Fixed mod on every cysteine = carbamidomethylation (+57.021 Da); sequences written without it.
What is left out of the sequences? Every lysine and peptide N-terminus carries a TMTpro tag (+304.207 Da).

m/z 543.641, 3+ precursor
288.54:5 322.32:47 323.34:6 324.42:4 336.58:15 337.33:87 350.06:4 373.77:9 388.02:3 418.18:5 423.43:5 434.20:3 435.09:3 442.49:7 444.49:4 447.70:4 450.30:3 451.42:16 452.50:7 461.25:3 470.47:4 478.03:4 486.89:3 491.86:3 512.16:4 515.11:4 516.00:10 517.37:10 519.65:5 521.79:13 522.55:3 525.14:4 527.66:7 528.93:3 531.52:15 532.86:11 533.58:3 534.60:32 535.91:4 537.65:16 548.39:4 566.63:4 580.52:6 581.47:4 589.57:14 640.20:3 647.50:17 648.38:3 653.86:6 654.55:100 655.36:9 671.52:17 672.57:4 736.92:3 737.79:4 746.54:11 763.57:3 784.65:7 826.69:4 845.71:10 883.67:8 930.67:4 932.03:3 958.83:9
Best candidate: ENVVVIHPDFR (secure)
Modified residues: only the fixed ones | Molecular formula: C68[13C]7H118N18[15N]2O20 | Protein: von Willebrand factor A domain-containing protein 8 (VWA8, A3KMH1) | Residues: 888-898 | Neutral mass: 1627.901 Da
Peak annotations: 654.55 b9++, 322.32 y2+, 534.60 y4+, 671.52 y5+, 647.50 b3+, 531.52 b2-NH3+, 336.58 y5++, 589.57 y10-H2O++, 746.54 b4+, 845.71 b5+, 517.37 y4-NH3+, 958.83 b6+, 883.67 y7+, 442.49 y7++, 784.65 y6+, 423.43 b5++, 672.57 y5+ isotope, 648.38 b3+ isotope

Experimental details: The analysed material came from Homo sapiens. Sample conditions: strain: Ramos; material: cells. The enzyme used for digestion was trypsin. The data were collected using CID fragmentation. Fragment tolerance: 0.5 m/z.